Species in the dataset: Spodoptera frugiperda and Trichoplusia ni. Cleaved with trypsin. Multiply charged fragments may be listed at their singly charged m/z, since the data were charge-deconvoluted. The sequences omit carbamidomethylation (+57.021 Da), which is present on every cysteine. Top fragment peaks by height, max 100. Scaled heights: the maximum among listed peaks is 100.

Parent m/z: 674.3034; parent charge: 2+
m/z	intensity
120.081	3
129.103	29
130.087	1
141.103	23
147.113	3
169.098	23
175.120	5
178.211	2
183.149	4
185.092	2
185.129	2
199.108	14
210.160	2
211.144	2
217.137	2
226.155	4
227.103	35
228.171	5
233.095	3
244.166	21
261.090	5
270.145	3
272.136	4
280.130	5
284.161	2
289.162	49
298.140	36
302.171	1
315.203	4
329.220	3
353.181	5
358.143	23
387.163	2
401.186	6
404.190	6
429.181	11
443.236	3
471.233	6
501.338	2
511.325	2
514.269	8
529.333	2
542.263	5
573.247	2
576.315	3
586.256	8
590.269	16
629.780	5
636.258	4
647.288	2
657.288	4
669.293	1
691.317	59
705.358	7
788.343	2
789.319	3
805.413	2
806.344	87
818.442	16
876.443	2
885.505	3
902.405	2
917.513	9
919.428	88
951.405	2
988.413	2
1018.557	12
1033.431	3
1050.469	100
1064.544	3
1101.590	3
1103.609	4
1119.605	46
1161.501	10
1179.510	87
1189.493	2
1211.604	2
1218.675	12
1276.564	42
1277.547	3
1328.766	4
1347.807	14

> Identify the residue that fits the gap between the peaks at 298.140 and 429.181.
Delta = 131.041; match: methionine (M) (residue mass 131.040).

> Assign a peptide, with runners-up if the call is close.
1. APEMLDTWDNR (99%)

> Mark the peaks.
y8+ (1050.469); y7+ (919.428); y9+ (1179.510); y6+ (806.344); y5+ (691.317); y2+ (289.162); y10+ (1276.564); b3+ (298.140); int PE (227.103); int PEM (358.143); b2+ (169.098); a2+ (141.103); y4+ (590.269); int PE-CO (199.108); b4+ (429.181); y9-H2O+ (1161.501); a5+ (514.269); int PEMLD (586.256); y3+ (404.190); a4+ (401.186); int EM (261.090); y10-H2O++ (629.780); y1+ (175.120); b3-H2O+ (280.130); b5+ (542.263); y2-NH3+ (272.136); b6+ (657.288); int EM-CO (233.095); y6-NH3+ (789.319); a3+ (270.145); y7-NH3+ (902.405); y3-NH3+ (387.163); y4-NH3+ (573.247)